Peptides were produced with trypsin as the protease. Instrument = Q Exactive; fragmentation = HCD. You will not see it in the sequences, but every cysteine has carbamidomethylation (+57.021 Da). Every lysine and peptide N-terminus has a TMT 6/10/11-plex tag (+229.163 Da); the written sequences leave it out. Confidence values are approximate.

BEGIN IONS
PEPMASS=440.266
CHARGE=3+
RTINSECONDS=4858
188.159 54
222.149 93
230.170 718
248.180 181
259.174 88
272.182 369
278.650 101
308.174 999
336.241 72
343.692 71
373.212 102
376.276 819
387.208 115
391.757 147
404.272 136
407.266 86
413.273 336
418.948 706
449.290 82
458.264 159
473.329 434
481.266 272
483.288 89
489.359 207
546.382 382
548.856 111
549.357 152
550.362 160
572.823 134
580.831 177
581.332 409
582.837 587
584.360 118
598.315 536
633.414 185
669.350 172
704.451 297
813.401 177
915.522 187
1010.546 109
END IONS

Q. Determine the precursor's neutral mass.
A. Evaluating 3 × (m/z − 1.00728) gives 1317.776 Da.

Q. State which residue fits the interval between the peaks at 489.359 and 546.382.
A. The peaks are 57.023 apart, matching glycine (G) with residue mass 57.021.

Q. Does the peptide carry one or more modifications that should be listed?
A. Negative.

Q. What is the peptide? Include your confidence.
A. {"GRGDASGLK": 0.99}

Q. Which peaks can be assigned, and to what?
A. {"222.149": "b2(2+)", "230.170": "whole tag", "308.174": "b4(2+)", "343.692": "b5(2+)", "376.276": "y1", "387.208": "b6(2+)", "483.288": "b3-NH3", "489.359": "y2", "546.382": "y3", "598.315": "b4-NH3", "633.414": "y4", "669.350": "b5-NH3", "704.451": "y5", "813.401": "b7-NH3"}

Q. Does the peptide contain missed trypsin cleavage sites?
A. Yes, 1: after R2.

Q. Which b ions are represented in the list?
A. b2, b4, b5 and b6.

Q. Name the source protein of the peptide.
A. Mitochondrial import receptor subunit TOM70 (TOMM70, O94826), residues 70 to 78.

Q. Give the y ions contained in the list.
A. y1, y2, y3, y4 and y5.